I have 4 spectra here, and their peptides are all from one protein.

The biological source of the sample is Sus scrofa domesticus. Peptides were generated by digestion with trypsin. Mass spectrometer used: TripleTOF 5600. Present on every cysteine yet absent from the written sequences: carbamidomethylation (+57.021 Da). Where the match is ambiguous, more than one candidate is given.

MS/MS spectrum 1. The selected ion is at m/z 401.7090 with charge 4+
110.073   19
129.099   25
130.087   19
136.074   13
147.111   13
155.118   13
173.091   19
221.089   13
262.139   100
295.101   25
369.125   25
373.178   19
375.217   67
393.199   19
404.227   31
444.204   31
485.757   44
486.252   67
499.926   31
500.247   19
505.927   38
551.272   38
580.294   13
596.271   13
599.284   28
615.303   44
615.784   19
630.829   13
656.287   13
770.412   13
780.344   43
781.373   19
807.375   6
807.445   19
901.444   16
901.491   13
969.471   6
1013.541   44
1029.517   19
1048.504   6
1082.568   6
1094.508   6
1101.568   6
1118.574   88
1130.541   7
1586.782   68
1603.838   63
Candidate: AEKDILHYMQIDK
Match confidence: 99%
Also possible: none
Assignments:
y1 147.111
y2 262.139
y3 375.217
b4 444.204
b7 807.445
b7²⁺ 404.227
b8²⁺ 485.757
b9²⁺ 551.272
b10²⁺ 615.303
y1-NH3 130.087
y4-NH3 486.252
y8-H2O 1029.517
a2 173.091
immonium H 110.073
immonium Y 136.074

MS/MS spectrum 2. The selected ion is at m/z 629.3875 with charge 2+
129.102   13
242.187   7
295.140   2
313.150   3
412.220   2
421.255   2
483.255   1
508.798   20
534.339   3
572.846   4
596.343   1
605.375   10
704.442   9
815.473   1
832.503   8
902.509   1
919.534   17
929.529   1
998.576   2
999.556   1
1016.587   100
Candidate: LKPSQVALFVR
Match confidence: 99%
Also possible: none
Assignments:
y3 421.255
y4 534.339
y5 605.375
y6 704.442
y7 832.503
y8 919.534
y9 1016.587
y9²⁺ 508.798
y10²⁺ 572.846
b2 242.187
y7-NH3 815.473
y8-NH3 902.509
y9-H2O 998.576
y9-NH3 999.556
internal-PSQ-H2O 295.140
internal-PSQ 313.150
internal-PSQV 412.220
internal-PSQVA 483.255
internal-PSQVAL 596.343

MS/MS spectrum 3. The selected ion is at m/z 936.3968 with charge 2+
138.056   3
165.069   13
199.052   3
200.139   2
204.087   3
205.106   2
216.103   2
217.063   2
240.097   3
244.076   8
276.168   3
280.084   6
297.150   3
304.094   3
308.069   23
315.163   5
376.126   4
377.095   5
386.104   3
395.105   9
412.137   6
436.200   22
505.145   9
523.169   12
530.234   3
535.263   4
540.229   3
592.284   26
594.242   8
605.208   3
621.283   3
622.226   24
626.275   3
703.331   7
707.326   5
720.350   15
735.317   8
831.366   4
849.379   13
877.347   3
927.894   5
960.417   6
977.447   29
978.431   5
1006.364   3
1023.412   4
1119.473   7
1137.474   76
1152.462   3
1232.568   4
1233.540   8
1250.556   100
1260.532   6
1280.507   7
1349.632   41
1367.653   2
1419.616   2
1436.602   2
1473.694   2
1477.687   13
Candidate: M[Oxidation]CSQVLCQEQGVCTR
Match confidence: 99%
Also possible: none
Assignments:
y2 276.168
y3 436.200
y4 535.263
y5 592.284
y6 720.350
y7 849.379
y8 977.447
y9 1137.474
y10 1250.556
y11 1349.632
y12 1477.687
b2 308.069
b3 395.105
b4 523.169
b5 622.226
b6 735.317
b8 1023.412
b9 1152.462
b10 1280.507
b12 1436.602
y6-NH3 703.331
y7-H2O 831.366
y8-NH3 960.417
y9-H2O 1119.473
y10-H2O 1232.568
y10-NH3 1233.540
b2-CH4SO 244.076
b3-H2O 377.095
b4-H2O 505.145
b5-NH3 605.208
b7-H2O 877.347
b8-NH3 1006.364
a2 280.084
a5 594.242
a6 707.326
parent-NH3²⁺ 927.894
internal-CSQ 376.126

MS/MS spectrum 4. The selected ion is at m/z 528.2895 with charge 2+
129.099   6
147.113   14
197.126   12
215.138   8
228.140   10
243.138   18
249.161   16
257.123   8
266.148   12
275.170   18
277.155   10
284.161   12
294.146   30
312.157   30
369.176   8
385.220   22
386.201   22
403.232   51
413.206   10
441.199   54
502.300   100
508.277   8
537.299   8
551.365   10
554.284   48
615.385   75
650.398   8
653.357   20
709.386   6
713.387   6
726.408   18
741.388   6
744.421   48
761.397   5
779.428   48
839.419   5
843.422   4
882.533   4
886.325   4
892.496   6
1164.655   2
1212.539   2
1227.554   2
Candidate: [Gln->pyro-Glu]-QSIELVQQK
Match confidence: 99%
Also possible: none
Assignments:
y1 147.113
y2 275.170
y3 403.232
y4 502.300
y5 615.385
y6 744.421
b3 312.157
b4 441.199
b5 554.284
b6 653.357
y3-H2O 385.220
y3-NH3 386.201
y4-NH3²⁺ 243.138
b3-H2O 294.146
a3 284.161
a4 413.206
internal-QQ 257.123

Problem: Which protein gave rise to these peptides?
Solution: Hyaluronidase (SPAM1, A0A8D0XRK2).

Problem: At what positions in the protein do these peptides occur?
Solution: AEKDILHYMQIDK (127-139), QSIELVQQK (167-175), LKPSQVALFVR (269-279), MCSQVLCQEQGVCTR (375-389).

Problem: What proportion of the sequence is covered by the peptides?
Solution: Coverage 10% (48/493 residues).